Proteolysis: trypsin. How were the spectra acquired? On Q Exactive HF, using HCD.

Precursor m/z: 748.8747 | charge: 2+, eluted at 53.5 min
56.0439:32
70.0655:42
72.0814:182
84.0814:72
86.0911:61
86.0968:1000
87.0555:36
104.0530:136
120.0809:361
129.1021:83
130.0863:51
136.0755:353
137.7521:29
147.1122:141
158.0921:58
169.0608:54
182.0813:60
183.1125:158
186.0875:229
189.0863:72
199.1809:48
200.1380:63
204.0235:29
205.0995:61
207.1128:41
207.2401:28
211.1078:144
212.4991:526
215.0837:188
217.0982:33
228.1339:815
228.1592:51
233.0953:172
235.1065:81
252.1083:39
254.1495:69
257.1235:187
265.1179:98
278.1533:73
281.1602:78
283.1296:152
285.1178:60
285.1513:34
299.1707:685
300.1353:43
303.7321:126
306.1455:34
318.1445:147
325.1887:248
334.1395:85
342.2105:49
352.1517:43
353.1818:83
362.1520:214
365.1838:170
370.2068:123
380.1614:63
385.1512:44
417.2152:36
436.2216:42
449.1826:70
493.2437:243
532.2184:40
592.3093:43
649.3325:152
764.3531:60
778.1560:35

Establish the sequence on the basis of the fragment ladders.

With a charge of 2+, the precursor at m/z 748.8747 amounts to 1495.735 Da as a neutral molecule.

Beginning at water plus a proton (19.018), read the y ions from the C-terminus:
y1 147.1122: +128.0944 = K
y2 278.1533: +131.0411 = M
y3 365.1838: +87.0305 = S
y4 436.2216: +71.0378 = A
y5 493.2437: +57.0221 = G
y6 592.3093: +99.0656 = V
y7 649.3325: +57.0232 = G
y8 764.3531: +115.0206 = D
Taking the last y ion from MH+ leaves 732.39 = an open gap

b series, read from the N-terminus, beginning at a proton (1.007):
b2 228.1339: +227.1266 = a gap that fits A + R, or L/I + N, or Q + V (order open)
b3 299.1707: +71.0368 = A
b4 370.2068: +71.0361 = A

Joining the ladders at b 370.2068 and y 764.3531: 363.19 = an open gap

Reading, N- to C-terminus: [227.1266 Da]AA[363.19 Da]DGVGASMK (unresolved stretches are given as masses).

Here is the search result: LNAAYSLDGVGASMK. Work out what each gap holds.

Gap 227.1266 -> LN (227.127)
Gap 363.19 -> YSL (363.179)
Calculated mass 1495.734 Da; observed 1495.735 Da.

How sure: 0.99
Marked peaks:
72.0814	V immonium
84.0814	K-NH3 immonium
86.0968	L/I immonium
87.0555	N immonium
104.0530	M immonium
129.1021	y1-H2O
130.0863	y1-NH3
136.0755	Y immonium
147.1122	y1
158.0921	int. NA-CO
186.0875	int. NA
200.1380	a2
207.1128	int. AY-CO
211.1078	b2-NH3
228.1339	b2
235.1065	int. AY
257.1235	int. NAA
278.1533	y2
281.1602	b3-H2O
299.1707	b3
306.1455	int. AAY
342.2105	a4
353.1818	b4-NH3
365.1838	y3
370.2068	b4
436.2216	y4
493.2437	y5
592.3093	y6
649.3325	y7
764.3531	y8